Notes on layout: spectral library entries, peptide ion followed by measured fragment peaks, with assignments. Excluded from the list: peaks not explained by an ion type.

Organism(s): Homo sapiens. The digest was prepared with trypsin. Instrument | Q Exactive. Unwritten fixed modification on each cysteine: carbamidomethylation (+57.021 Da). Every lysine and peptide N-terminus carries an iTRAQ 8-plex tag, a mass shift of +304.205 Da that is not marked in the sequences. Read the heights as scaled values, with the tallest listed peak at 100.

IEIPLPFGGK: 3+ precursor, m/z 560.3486
102.055 7 immonium E
183.149 15 int IP-CO
211.144 7 int IP
217.134 47 int PF-CO
245.128 13 int PF
305.209 25 tag ion
390.300 9 a1
405.243 12 y5(2+)
418.294 52 b1
451.315 24 y1
508.337 18 y2
519.343 9 a2
547.336 100 b2
565.358 56 y3
632.426 12 a3
660.420 82 b3
712.426 32 y4
757.466 9 b4
809.479 25 y5
870.559 18 b5
Est. probability: 99%

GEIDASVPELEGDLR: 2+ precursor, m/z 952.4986
175.119 34 y1
288.203 100 y2
305.209 20 tag ion
362.231 21 b1
460.251 11 y4
463.279 10 a2
491.275 34 b2
604.360 10 b3
702.373 9 y6
719.385 27 b4
790.423 14 b5
859.445 10 b6-H2O
877.453 13 b6
928.476 20 y8
958.513 9 b7-H2O
1185.615 17 y11
Est. probability: 99%